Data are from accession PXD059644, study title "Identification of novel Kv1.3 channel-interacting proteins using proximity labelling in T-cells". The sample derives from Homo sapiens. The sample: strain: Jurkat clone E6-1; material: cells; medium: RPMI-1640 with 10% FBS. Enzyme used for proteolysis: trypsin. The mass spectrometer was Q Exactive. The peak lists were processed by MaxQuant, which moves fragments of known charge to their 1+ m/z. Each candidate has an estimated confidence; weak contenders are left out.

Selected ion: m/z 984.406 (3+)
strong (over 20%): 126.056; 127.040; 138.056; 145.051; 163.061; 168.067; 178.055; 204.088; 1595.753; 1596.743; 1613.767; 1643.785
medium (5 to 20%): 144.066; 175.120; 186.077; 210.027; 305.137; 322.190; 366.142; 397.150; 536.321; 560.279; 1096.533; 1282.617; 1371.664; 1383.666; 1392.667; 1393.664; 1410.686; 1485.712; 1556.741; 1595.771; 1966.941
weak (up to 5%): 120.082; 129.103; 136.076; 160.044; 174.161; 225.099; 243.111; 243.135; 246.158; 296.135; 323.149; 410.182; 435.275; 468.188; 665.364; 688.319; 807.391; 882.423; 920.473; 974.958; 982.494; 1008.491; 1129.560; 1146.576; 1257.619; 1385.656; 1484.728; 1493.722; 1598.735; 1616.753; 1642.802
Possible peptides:
1. QNNGAFN(HexNAc2Hex7)ETLFR, 0.90
Molecular formula: C119H187N21O65; Intensity explained: 49%; Bond coverage: 7 of 11; Neutral mass: 2950.196 Da; Order taken from the database: N3-N7
Peak identities:
| m/z | ion |
|---|---|
| 120.082 | imm. F |
| 138.056 | oxonium HexNAc fragment |
| 144.066 | oxonium HexNAc fragment |
| 168.067 | oxonium HexNAc-2H2O |
| 175.120 | y_1 |
| 186.077 | oxonium HexNAc-H2O |
| 204.088 | oxonium HexNAc |
| 225.099 | b_2-H2O |
| 243.111 | b_2 |
| 322.190 | y_2 |
| 366.142 | oxonium HexHexNAc |
| 397.150 | b_4-NH3 |
| 435.275 | y_3 |
| 468.188 | b_5-NH3 |
| 536.321 | y_4 |
| 665.364 | y_5 |
| 807.391 | Y1 2+ |
| 1282.617 | y_11 |
| 1410.686 | Y0 |
| 1613.767 | Y1 |